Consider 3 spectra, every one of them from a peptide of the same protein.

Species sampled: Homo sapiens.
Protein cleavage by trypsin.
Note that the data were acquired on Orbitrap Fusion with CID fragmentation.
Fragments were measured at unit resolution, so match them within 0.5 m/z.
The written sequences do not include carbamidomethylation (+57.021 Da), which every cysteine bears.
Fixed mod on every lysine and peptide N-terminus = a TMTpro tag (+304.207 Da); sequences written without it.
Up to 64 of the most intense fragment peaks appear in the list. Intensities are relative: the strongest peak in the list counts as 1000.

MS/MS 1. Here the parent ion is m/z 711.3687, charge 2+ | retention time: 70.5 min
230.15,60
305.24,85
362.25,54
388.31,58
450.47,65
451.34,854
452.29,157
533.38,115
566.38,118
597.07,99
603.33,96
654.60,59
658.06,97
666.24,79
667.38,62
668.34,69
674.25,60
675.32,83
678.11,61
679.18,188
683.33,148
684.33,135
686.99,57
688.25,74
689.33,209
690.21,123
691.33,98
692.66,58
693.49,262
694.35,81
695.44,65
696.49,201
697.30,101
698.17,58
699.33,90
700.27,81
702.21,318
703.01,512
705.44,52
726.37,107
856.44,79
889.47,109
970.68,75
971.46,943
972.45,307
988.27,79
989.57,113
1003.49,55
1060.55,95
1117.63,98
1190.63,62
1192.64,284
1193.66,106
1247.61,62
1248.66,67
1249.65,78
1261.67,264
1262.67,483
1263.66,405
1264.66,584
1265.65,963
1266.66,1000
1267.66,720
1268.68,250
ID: GGNYCDK, probability 99%
Fragment matches: b1 = 362.25, y1 = 451.34, y1 13C = 452.29, b3 = 533.38, y2 = 566.38, a4 = 668.34, b4 = 696.49, b4 13C = 697.30, p-18^2 = 702.21, y3 = 726.37, b5 = 856.44, y4 = 889.47, b6 = 971.46, b6 13C = 972.45, y5 = 1003.49, y6 = 1060.55

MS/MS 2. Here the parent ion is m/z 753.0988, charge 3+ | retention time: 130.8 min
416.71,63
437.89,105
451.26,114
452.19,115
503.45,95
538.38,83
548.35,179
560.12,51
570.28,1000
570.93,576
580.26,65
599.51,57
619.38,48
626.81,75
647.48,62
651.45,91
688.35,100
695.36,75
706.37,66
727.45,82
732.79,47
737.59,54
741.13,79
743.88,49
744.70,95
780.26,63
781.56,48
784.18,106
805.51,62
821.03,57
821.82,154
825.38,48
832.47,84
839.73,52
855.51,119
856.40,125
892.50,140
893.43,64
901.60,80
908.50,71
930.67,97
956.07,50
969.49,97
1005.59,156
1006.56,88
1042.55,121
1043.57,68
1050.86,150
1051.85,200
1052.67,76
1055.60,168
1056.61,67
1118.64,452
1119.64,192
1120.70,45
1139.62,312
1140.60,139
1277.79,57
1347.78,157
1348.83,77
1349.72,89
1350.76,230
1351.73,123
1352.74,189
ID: SNISWILPPIHDEK, probability 99%
Fragment matches: y4^2 = 416.71, y1 = 451.26, b6^2 = 503.45, y7^2 = 570.28, y2 = 580.26, b8-18^2 = 599.51, b3 = 619.38, y8^2 = 626.81, b4-18 = 688.35, y3 = 695.36, b4 = 706.37, y4 = 832.47, b12^2 = 839.73, b5 = 892.50, b5 13C = 893.43, b6 = 1005.59, b6 13C = 1006.56, y6 = 1042.55, y6 13C = 1043.57, b7 = 1118.64, b7 13C = 1119.64, y7 = 1139.62, y7 13C = 1140.60, y9-18 = 1347.78, y9-18 13C = 1348.83

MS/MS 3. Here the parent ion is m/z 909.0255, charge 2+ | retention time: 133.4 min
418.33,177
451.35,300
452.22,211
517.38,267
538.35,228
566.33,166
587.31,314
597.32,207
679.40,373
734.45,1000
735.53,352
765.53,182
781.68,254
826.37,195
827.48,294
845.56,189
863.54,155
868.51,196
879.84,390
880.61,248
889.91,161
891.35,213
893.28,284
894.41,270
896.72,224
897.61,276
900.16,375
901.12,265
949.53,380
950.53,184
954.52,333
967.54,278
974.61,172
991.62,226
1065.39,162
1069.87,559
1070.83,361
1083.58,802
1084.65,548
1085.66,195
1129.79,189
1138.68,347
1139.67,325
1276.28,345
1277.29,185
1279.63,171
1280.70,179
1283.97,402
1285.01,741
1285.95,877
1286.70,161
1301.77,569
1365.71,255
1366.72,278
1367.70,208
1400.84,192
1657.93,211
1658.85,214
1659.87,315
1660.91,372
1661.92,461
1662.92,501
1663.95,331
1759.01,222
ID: FGGIFQEPVSK, probability 99%
Fragment matches: y1 = 451.35, y2 or a3 = 538.35, b3 = 566.33, b4 = 679.40, y4 = 734.45, y4 13C = 735.53, b5 = 826.37, y5-18 = 845.56, y5 = 863.54, p-18^2 = 900.16, b6 = 954.52, y6-17 = 974.61, y6 = 991.62, b7 = 1083.58, b7 13C = 1084.65, y7 = 1138.68, b9 = 1279.63, y10 = 1365.71, b10 = 1366.72, b10 13C = 1367.70

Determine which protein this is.
Very large A-kinase anchor protein (CRYBG3, Q68DQ2).